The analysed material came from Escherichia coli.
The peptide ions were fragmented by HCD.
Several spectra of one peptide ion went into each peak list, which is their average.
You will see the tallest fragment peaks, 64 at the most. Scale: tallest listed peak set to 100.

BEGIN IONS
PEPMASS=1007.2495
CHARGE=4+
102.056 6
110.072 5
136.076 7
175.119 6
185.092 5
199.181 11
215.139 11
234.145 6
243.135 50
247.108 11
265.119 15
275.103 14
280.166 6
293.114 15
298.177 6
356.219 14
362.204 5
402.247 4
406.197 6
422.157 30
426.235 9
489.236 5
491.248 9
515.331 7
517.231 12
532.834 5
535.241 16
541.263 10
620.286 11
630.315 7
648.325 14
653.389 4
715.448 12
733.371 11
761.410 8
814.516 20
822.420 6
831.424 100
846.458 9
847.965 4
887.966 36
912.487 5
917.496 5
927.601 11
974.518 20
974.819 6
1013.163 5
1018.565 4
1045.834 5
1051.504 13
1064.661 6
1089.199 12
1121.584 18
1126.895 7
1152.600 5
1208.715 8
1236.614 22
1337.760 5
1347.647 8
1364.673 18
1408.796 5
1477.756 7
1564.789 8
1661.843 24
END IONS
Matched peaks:
y1: 175.119
y3: 402.247
y4: 515.331
y6: 715.448
y7: 814.516
y8: 927.601
y9: 1064.661
y9++: 532.834
y11: 1208.715
y12: 1337.760
y13: 1408.796
y16++: 847.965
y17++: 912.487
y19++: 1018.565
y28+++: 974.819
y29+++: 1013.163
y30+++: 1051.504
y31+++: 1089.199
y32+++: 1126.895
b2: 293.114
b3: 422.157
b4: 535.241
b5: 648.325
b6: 761.410
b2-H2O: 275.103
b4-H2O: 517.231
b5-H2O: 630.315
a1: 102.056
a2: 265.119
internal-EI-CO: 215.139
internal-EI: 243.135
internal-EIL: 356.219
internal-YEI: 406.197
H immonium: 110.072
Y immonium: 136.076
Potential peptides:
1. EYEILLIDDGSSDNSAHMLVEASQAEGSHIVSILLNR - 0.99
Mods: none | Explained intensity: 49% | Stretches of unproven order: E1-Y2, G10-M18, L19-V20, A22-Q24, G27-S28, S32-I33, L35-N36